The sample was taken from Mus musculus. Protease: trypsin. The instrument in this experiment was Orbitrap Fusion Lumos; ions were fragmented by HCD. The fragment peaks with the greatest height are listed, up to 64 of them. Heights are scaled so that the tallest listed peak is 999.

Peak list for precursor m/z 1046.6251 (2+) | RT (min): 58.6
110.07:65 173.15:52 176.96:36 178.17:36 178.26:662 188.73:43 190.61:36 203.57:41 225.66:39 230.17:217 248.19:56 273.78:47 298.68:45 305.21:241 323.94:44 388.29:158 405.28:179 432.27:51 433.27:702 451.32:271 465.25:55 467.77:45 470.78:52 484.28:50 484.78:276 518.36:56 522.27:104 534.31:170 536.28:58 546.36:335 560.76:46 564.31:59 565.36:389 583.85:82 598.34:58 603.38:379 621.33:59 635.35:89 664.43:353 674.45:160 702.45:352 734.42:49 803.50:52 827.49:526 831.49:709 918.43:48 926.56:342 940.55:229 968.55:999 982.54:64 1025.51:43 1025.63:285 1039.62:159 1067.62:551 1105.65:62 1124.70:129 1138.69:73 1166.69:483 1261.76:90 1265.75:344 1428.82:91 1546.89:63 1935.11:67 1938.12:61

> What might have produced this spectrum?
[+304.2071]-QIGVEHVVVYVNK[+304.2071] (secure)

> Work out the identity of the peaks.
451.32 y1 +K[+304.2071], 565.36 y2 +N, 664.43 y3 +V, 827.49 y4 +Y, 926.56 y5 +V, 1025.63 y6 +V, 1124.70 y7 +V, 1261.76 y8 +H, 1546.89 y11 +GVE, 433.27 b1 +[+304.2071]-Q, 546.36 b2 +I, 603.38 b3 +G, 702.45 b4 +V, 831.49 b5 +E, 968.55 b6 +H, 484.78 b6++, 1067.62 b7 +V, 534.31 b7++, 1166.69 b8 +V, 583.85 b8++, 1265.75 b9 +V, 1428.82 b10 +Y, 405.28 a1, 518.36 a2, 674.45 a4, 803.50 a5, 940.55 a6, 1039.62 a7, 1138.69 a8, 465.25 int(VEHV), 110.07 H immonium, 305.21 cleaved tag

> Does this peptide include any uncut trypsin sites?
None present.

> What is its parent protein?
Elongation factor Tu, mitochondrial (Tufm, Q8BFR5), residues 170 to 182.

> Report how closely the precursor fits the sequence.
The calculated m/z equals 1046.6242; accordingly, the error equals +0.9 ppm.

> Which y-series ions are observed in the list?
y1, y2, y3, y4, y5, y6, y7, y8 and y11.